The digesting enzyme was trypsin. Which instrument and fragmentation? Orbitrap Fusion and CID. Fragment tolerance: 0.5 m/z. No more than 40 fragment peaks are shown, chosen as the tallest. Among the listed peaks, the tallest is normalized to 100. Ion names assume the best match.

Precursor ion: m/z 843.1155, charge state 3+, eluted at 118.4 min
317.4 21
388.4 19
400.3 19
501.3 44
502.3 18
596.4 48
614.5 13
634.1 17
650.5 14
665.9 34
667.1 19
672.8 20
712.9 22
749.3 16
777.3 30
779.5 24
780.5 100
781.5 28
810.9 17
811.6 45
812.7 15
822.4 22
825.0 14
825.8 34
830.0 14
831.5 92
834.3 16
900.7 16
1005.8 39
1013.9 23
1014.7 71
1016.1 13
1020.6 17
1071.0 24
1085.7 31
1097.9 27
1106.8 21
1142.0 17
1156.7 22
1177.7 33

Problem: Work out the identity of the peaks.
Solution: y3 317.4, y4 388.4, b2 400.3, y5 501.3, y5 iso1 502.3, b4 596.4, y6 614.5, b12-H2O(2+) 634.1, b14-H2O(2+) 712.9, b15(2+) 779.5, y16(2+) or b6 780.5, b17(2+) 900.7, b19(2+) 1013.9, y21(2+) 1016.1, b20(2+) 1071.0, y10 1085.7, b22(2+) 1142.0, y11 1156.7

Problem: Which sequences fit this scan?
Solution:
  (tmt)-GIPVAISTDGSGSADNQNILAAAR (0.99)

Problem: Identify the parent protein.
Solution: Atrazine chlorohydrolase (PAPYR_8867, A0ABQ8U9P2), residues 363 to 386.

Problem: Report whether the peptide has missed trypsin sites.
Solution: The peptide contains none.

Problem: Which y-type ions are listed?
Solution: y3, y4, y5, y6, y10, y11 and y21.